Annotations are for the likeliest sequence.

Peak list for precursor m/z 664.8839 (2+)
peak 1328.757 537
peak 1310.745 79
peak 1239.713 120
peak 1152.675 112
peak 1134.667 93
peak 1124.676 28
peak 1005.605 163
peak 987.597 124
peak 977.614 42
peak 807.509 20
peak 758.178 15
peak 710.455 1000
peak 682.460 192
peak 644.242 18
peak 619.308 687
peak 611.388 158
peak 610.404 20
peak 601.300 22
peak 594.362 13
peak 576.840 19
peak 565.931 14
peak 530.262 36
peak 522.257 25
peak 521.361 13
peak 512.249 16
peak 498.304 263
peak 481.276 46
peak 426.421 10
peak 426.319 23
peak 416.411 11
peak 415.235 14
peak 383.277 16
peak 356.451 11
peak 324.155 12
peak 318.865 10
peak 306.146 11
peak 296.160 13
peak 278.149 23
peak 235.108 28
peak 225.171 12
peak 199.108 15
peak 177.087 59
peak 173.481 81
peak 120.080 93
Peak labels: 120.080: Imm-F, 177.087: y2, 199.108: int. PT, 235.108: int. FS, 278.149: int. PPT-H2O, 296.160: int. PPT, 306.146: y3-H2O, 324.155: y3, 383.277: b3, 481.276: b4-NH3, 498.304: b4, 522.257: y5, 530.262: int. PPTFS, 576.840: b10^2, 594.362: b5-NH3, 601.300: y6-H2O, 611.388: b5, 619.308: y6, 682.460: a6, 710.455: b6, 807.509: b7, 977.614: a9, 987.597: b9-H2O, 1005.605: b9, 1124.676: a10, 1134.667: b10-H2O, 1152.675: b10, 1239.713: b11, 1328.757: precursor
Possible identities:
- RILDIVPPTFSA, probability 0.99
PTMs: none
Molecular formula: C62H101N15O17
Monoisotopic mass: 1327.7500 Da
Explained intensity: 92%
Taxon: Homo sapiens
Order not fixed by the main ion series: R1-L3, P8-T9

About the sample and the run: The sample comes from Homo sapiens. Sample conditions: run type: fraction series; strain: SK-N-MC expressing HLA-A*02:01; material: cells; health: Ewing sarcoma; treatment: untreated; extract: HLA class I peptides (bb7.2 immunoprecipitation); fraction: 1. Keep in mind that nobody digested this sample with a protease before measuring it. The instrument was Orbitrap Fusion.